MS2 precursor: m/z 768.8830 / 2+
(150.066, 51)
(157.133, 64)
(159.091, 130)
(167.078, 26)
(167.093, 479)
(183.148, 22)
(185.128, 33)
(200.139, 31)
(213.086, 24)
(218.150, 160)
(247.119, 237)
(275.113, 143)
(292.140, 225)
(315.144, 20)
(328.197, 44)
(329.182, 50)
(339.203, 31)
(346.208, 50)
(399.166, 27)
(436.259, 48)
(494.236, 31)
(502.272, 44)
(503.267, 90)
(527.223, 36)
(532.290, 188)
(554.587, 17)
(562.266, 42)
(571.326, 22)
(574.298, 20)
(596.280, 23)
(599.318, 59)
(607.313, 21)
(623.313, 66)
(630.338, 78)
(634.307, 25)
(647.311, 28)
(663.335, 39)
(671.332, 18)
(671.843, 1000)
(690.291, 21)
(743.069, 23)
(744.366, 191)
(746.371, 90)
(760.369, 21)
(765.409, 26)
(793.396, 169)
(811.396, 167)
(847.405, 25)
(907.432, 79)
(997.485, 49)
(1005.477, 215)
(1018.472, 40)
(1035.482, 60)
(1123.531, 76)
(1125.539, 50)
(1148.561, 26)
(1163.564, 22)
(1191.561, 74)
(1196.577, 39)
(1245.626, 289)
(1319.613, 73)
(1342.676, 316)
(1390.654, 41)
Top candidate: H[Carbamidomethyl]PPIQYPDWQAK
Probability correct: 75%
Other candidates: [Carbamidomethyl]-HPPIQYPDWQAK, 15%
These differ only in where the modification sits.
Source protein: Inositol-3-phosphate synthase (ENJ61_05275, A0A7C5L9K3)
Position in protein: 344-355
Taxon: Aquifex aeolicus
Measured neutral mass: 1535.751 Da
Assignments for the leading candidate:
W immonium	159.091
a1	167.093
y2-H2O	200.139
internal PD	213.086
y2	218.150
b2	292.140
internal WQ	315.144
y3-H2O	328.197
y3-NH3	329.182
internal PIQ	339.203
y3	346.208
internal PDW	399.166
b8-H2O^2+	494.236
b4	502.272
internal PDWQ	527.223
y4	532.290
b9^2+	596.280
internal PPIQY	599.318
y10^2+	623.313
b5	630.338
y5	647.311
y11-NH3^2+	663.335
y11^2+	671.843
y6	744.366
parent-NH3^2+	760.369
b6	793.396
y7	907.432
b8	1005.477
y8-NH3	1018.472
y8	1035.482
y9	1148.561
a9	1163.564
b9	1191.561
y10	1245.626
b10	1319.613
y11	1342.676
b11	1390.654

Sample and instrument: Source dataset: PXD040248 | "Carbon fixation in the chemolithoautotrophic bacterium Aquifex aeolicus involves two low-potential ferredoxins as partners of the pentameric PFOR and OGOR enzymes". Biological source: Aquifex aeolicus. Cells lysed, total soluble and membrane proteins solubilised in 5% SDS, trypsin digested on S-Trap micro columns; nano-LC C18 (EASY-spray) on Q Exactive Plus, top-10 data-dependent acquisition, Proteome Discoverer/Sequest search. Sample conditions: strain: VF5; material: cells; medium: SME mineral medium with H2/CO2 and thiosulfate; time: late exponential phase; extract: soluble fraction. The proteins had been digested by trypsin. Ion dissociation was performed by HCD.